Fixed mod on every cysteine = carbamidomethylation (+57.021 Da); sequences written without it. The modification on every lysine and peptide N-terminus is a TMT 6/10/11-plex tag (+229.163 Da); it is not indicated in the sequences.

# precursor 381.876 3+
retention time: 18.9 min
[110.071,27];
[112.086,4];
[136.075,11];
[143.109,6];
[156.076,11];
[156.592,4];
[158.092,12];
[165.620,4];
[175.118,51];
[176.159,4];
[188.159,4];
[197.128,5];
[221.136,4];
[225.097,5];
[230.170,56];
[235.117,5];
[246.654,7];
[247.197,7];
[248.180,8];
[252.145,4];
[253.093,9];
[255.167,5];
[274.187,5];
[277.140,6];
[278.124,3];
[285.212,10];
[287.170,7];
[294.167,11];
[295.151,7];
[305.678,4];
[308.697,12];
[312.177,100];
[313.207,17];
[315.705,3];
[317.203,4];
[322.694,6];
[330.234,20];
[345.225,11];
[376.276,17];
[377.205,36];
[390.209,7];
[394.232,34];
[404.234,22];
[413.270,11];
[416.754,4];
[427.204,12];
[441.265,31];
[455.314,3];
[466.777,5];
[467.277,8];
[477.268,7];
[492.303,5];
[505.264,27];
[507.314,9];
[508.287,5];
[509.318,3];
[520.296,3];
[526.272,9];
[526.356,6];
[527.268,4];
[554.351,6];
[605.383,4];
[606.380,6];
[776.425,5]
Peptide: M[Oxidation]QLVDHR
Chance of being right: 0.99
Next best: none in contention
Mods: oxidation on M1
Formula: C45[13C]4H83N14[15N]O14S
Share of listed intensity explained: 52%
Order not fixed by the main ion series: none
Assignments:
y1+	175.118
y2+	312.177
y2++	156.592
y3+	427.204
y4+	526.272
b1+	377.205
b2+	505.264
y1-NH3+	158.092
y2-H2O+	294.167
y2-NH3+	295.151
b2-CH4SO+	441.265
b3-CH4SO+	554.351
a2+	477.268
imm(H)	110.071
imm(R-NH3)	112.086
intact tag	230.170

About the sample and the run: Organisms in this study: Homo sapiens and Mus musculus. Sample details: method: TMT isobaric labelling, high pH reversed-phase fractionation, nanoLC-MS/MS DDA; fraction: fraction 11. The peptides result from digestion with trypsin. Method used for fragmentation: HCD.